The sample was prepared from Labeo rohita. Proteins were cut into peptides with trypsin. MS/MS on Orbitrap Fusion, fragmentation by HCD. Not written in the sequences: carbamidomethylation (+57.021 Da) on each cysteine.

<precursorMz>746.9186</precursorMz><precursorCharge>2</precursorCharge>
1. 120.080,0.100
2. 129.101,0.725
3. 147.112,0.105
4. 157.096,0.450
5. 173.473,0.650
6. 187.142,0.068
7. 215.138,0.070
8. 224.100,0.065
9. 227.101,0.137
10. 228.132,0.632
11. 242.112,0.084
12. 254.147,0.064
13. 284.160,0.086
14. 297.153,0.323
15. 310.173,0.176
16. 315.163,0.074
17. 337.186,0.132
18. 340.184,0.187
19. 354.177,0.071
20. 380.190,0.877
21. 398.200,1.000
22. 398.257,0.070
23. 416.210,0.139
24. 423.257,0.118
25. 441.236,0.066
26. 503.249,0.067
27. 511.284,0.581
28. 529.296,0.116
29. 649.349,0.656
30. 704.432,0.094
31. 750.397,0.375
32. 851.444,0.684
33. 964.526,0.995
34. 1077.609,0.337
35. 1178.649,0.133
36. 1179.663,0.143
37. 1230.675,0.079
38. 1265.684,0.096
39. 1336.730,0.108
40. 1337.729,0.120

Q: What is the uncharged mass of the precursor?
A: 1491.823 Da [(m/z − 1.00728) × 2].

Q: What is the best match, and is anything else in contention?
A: [+43.0058]-IASTILTTPELYK
Confidence in the match: 0.90

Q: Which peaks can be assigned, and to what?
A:
129.101 a_1
147.112 y_1
157.096 b_1
187.142 internal TI-CO
215.138 internal TI
227.101 internal PE
228.132 b_2
297.153 b_3-H2O
310.173 y_2
315.163 b_3
340.184 internal PEL
398.200 b_4-H2O
416.210 b_4
423.257 y_3
503.249 internal PELY
511.284 b_5-H2O
529.296 b_5
649.349 y_5
750.397 y_6
851.444 y_7
964.526 y_8
1077.609 y_9
1178.649 y_10
1265.684 y_11
1336.730 y_12
1337.729 y_12 13C

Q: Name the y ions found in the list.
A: y1, y2, y3, y5, y6, y7, y8, y9, y10, y11 and y12.

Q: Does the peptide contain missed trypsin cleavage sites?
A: It has none.